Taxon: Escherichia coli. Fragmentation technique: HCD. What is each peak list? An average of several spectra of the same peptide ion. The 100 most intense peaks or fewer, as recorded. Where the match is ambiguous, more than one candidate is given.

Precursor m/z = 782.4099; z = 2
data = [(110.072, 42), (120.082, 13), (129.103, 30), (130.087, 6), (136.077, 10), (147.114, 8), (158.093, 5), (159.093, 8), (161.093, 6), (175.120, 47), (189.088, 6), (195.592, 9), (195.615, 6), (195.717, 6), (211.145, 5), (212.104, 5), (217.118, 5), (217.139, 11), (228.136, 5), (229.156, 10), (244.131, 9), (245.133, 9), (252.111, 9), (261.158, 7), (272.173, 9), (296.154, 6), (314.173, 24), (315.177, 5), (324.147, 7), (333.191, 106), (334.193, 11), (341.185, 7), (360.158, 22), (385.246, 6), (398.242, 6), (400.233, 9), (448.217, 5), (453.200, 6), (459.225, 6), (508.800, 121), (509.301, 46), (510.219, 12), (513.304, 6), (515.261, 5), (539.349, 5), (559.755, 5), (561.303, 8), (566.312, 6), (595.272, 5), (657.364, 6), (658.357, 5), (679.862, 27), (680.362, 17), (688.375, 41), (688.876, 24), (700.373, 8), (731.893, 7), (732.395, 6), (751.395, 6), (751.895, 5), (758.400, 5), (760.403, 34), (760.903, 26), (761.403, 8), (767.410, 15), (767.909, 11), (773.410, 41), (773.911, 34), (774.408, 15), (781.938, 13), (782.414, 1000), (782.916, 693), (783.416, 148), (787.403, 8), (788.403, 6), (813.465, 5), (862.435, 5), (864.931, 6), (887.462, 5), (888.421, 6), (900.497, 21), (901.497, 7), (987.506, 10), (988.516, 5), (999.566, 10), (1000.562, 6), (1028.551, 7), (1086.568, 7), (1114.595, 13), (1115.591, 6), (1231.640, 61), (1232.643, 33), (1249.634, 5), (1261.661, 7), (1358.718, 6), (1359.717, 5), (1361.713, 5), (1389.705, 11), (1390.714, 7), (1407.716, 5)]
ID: TSPFDVSIRLDSAR (near certain, 99%)
Mods: none | Theoretical neutral mass: 1562.8053 Da | Backbone bonds with an ion: 8 of 13
Peak assignments: 175.12 = y1; 333.19 = y3; 448.22 = y4; 561.30 = y5; 508.80 = y9^2+; 566.31 = y10^2+; 688.38 = y12^2+; 731.89 = y13^2+; 189.09 = b2; 1231.64 = b11; 1389.71 = b13; 158.09 = y1-NH3; 315.18 = y3-H2O; 700.37 = y6-NH3; 813.47 = y7-NH3; 900.50 = y8-NH3; 999.57 = y9-NH3; 1114.60 = y10-NH3; 1261.66 = y11-NH3; 1358.72 = y12-NH3; 679.86 = y12-NH3^2+; 161.09 = a2; 1361.71 = a13; 773.41 = prec-H2O^2+; 782.41 = prec^2+; 217.14 = PF-CO internal; 245.13 = PF internal; 360.16 = PFD internal; 459.23 = PFDV internal; 120.08 = immonium F; 334.19 = y3 isotope; 509.30 = y9^2+ isotope; 680.36 = y12-NH3^2+ isotope; 688.88 = y12^2+ isotope; 732.40 = y13^2+ isotope; 773.91 = prec-H2O^2+ isotope; 774.41 = prec-H2O^2+ 2nd isotope; 782.92 = prec^2+ isotope; 783.42 = prec^2+ 2nd isotope; 901.50 = y8-NH3 isotope; 1000.56 = y9-NH3 isotope; 1115.59 = y10-NH3 isotope; 1232.64 = b11 isotope; 1359.72 = y12-NH3 isotope; 1390.71 = b13 isotope